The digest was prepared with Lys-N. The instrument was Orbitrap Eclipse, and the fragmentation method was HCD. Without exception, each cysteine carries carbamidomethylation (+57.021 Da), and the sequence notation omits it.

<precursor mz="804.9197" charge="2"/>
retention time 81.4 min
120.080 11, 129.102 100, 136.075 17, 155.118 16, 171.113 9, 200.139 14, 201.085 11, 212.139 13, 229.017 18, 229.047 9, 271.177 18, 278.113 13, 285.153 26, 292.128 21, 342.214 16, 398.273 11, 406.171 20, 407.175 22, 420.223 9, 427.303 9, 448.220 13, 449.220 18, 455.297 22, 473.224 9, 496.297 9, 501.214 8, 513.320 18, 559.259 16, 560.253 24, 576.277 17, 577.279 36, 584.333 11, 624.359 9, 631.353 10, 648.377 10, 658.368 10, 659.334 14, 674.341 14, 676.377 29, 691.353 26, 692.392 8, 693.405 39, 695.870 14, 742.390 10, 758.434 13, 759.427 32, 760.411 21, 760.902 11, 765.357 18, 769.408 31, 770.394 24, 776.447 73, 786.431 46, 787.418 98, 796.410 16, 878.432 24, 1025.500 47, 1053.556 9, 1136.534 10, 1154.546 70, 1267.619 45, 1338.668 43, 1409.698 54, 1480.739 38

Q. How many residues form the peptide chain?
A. Its length is 14 residues.

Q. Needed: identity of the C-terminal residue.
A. Alanine (A)

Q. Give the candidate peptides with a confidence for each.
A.
1) KAAALEFLNRFEEA 99%

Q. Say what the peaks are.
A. 120.080 = F immonium, 200.139 = b2+, 201.085 = y2-H2O+, 271.177 = b3+, 342.214 = b4+, 427.303 = a5+, 455.297 = b5+, 584.333 = b6+, 631.353 = b11++, 695.870 = b12++, 760.411 = b13++, 765.357 = y6+, 796.410 = p-NH3++, 878.432 = y7+, 1025.500 = y8+, 1136.534 = y9-H2O+, 1154.546 = y9+, 1267.619 = y10+, 1338.668 = y11+, 1409.698 = y12+, 1480.739 = y13+

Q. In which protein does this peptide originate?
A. Stress-induced-phosphoprotein 1 (STIP1, P31948), residues 78 to 91.